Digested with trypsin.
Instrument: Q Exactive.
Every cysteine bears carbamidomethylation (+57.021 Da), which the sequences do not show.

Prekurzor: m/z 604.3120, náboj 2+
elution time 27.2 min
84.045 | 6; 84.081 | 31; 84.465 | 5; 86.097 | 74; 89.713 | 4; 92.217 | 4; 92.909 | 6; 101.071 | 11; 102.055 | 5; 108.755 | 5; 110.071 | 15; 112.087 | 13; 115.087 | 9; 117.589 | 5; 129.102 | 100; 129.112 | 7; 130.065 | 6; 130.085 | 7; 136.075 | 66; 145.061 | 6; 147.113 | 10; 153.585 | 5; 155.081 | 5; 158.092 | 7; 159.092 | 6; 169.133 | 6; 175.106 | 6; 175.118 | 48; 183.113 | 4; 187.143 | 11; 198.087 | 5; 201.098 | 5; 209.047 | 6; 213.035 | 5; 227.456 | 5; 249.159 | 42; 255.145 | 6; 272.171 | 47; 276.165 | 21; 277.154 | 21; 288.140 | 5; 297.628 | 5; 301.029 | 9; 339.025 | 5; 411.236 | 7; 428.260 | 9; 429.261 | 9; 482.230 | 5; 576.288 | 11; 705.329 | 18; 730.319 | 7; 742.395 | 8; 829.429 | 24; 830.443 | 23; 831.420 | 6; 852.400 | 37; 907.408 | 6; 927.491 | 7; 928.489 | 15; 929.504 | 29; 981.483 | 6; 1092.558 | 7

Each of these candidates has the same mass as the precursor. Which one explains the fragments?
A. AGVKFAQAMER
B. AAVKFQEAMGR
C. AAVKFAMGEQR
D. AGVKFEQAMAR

The peptide is AGVKFEQAMAR (D). Tally of matched b and y ions: 3 for A, 1 for B, 1 for C and 5 for D.

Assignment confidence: confident
Matched peaks:
m/z 175.118: y1+
m/z 852.400: y7+
m/z 84.081: immonium K-NH3
m/z 705.329: y6+
m/z 112.087: immonium R-NH3
m/z 576.288: y5+
m/z 101.071: a2+
m/z 742.395: b7-H2O+
m/z 129.112: immonium R
m/z 158.092: y1-NH3+
m/z 84.045: immonium E-H2O
m/z 831.420: b8+
m/z 482.230: y8-NH3++
m/z 102.055: immonium E